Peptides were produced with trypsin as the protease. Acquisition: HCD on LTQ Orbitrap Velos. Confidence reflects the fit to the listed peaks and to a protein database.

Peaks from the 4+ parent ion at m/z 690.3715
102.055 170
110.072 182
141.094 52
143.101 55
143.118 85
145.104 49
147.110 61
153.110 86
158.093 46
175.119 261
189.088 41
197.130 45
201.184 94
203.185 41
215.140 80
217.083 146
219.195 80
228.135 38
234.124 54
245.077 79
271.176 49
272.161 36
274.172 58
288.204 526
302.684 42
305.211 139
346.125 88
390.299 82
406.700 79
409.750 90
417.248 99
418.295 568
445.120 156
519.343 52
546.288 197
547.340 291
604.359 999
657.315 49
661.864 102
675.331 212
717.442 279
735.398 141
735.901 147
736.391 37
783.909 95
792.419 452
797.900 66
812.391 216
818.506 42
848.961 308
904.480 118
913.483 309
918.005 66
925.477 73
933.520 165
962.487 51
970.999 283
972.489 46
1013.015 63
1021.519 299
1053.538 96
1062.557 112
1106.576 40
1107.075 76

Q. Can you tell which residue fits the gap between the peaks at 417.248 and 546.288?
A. Measured gap 129.040 versus residue mass 129.043: a match to glutamate (E).

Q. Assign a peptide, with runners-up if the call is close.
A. (+304.21)-LEGLTDEINFLRQIHEEEIR, very strong, 99%

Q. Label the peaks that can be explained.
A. imm(E) (102.06) | imm(H) (110.07) | y1-NH3 (158.09) | y1 (175.12) | TD-CO internal (189.09) | LT-H2O internal (197.13) | LT internal (215.14) | TD internal (217.08) | IN internal (228.14) | DE internal (245.08) | y2-NH3 (271.18) | GLT internal (272.16) | y2 (288.20) | intact tag (305.21) | TDE internal (346.13) | a1 (390.30) | y6 2+ (406.70) | y3 (417.25) | b1 (418.30) | a2 (519.34) | y4 (546.29) | b2 (547.34) | b3 (604.36) | y5-H2O (657.32) | y10 2+ (661.86) | y5 (675.33) | b4 (717.44) | y11 2+ (735.40) | y11 2+ isotope (735.90) | y11 2+ 2nd isotope (736.39) | y12-NH3 2+ (783.91) | y12 2+ (792.42) | y6 (812.39) | y13 2+ (848.96) | y14-H2O 2+ (904.48) | y14 2+ (913.48) | y7 (925.48) | b6 (933.52) | y15-NH3 2+ (962.49) | y15 2+ (971.00) | y16-NH3 2+ (1013.02) | y16 2+ (1021.52) | y8 (1053.54) | b7 (1062.56) | y18 2+ (1106.58) | y18 2+ isotope (1107.08)

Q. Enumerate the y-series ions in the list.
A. y1, y2, y3, y4, y5, y6, y7, y8, y10, y11, y12, y13, y14, y15, y16 and y18.

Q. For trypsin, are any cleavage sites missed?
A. missed=1; after R12.